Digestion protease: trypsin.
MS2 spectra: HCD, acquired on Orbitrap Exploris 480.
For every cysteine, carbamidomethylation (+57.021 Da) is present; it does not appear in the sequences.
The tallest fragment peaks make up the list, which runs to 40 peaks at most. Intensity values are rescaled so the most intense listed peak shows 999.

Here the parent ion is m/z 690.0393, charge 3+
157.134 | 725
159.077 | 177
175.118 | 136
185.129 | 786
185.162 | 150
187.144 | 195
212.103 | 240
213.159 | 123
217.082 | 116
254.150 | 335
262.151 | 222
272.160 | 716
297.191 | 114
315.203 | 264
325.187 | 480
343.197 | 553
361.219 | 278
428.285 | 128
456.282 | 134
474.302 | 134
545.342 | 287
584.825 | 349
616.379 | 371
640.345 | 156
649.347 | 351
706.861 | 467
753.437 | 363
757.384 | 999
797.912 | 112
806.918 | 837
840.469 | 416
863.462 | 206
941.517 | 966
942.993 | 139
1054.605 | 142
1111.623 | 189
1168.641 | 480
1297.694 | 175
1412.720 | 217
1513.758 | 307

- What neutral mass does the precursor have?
  The calculation (m/z − 1.00728) × 3 returns 2067.096 Da.

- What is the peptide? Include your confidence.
    IASAIVTDEGGITSHAAIVSR (confidence 99%)

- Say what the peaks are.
  157.134 (a_2), 159.077 (internal AS), 175.118 (y_1), 185.129 (b_2), 213.159 (internal IV), 217.082 (internal TD), 254.150 (b_3-H2O), 262.151 (y_2), 272.160 (b_3), 315.203 (a_4), 325.187 (b_4-H2O), 343.197 (b_4), 361.219 (y_3), 428.285 (a_5), 456.282 (b_5), 474.302 (y_4), 545.342 (y_5), 584.825 (y_12²⁺), 616.379 (y_6), 640.345 (y_13-H2O²⁺), 649.347 (y_13²⁺), 706.861 (y_14²⁺), 753.437 (y_7), 757.384 (y_15²⁺), 797.912 (b_17²⁺), 806.918 (y_16²⁺), 840.469 (y_8), 863.462 (y_17²⁺), 941.517 (y_9), 1054.605 (y_10), 1111.623 (y_11), 1168.641 (y_12), 1297.694 (y_13), 1412.720 (y_14), 1513.758 (y_15)